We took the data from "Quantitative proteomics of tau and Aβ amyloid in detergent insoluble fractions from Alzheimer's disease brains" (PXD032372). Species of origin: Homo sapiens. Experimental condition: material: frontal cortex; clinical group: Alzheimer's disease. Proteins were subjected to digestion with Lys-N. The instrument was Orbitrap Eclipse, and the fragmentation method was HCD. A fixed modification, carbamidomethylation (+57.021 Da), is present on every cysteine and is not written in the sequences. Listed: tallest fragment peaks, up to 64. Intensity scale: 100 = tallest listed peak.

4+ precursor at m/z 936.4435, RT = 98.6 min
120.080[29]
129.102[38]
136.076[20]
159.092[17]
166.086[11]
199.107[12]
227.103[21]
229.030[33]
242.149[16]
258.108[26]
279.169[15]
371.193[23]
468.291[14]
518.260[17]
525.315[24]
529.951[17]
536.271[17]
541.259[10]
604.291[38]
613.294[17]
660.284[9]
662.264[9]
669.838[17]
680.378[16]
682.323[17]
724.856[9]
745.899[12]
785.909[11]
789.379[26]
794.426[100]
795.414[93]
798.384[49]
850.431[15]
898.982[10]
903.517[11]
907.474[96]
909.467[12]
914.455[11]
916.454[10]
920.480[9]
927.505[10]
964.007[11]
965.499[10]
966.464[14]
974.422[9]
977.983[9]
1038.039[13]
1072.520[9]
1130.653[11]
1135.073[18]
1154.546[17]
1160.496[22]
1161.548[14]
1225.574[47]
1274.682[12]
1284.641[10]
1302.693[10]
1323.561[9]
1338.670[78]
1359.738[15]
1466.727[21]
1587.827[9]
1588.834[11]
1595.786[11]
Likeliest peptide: KVDSDDQWGEYSCVFLPEPMGTANIQLHGPPRV [probable]
PTMs: only the fixed ones; Chemical formula: C165H248N44O52S2; Precursor error: -2.8 ppm; Share of listed intensity explained: 36%; Bond coverage: 13 of 32; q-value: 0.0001; From protein: Basigin (BSG, P35613); Protein positions: 191-223; Species: Homo sapiens; Order not shown by the fragments: K1-D6, Q7-W8, G9-E10, S12-F15, P17-E18, G21-A23, N24-I25, Q26-H28, P30-V33
Ion assignments:
y15^2: 794.426
y17^2: 907.474
F immonium: 120.080
y5: 525.315
b10: 1160.496
Y immonium: 136.076
y15^3: 529.951
W immonium: 159.092
y13^2: 680.378
y16-NH3^2: 850.431
y13: 1359.738
y4: 468.291
y14^2: 745.899
y8: 903.517
y10: 1130.653
y15-NH3^2: 785.909
y18^2: 964.007
y15 iso1: 1588.834
b11: 1323.561
b6: 660.284
y15: 1587.827
b8: 974.422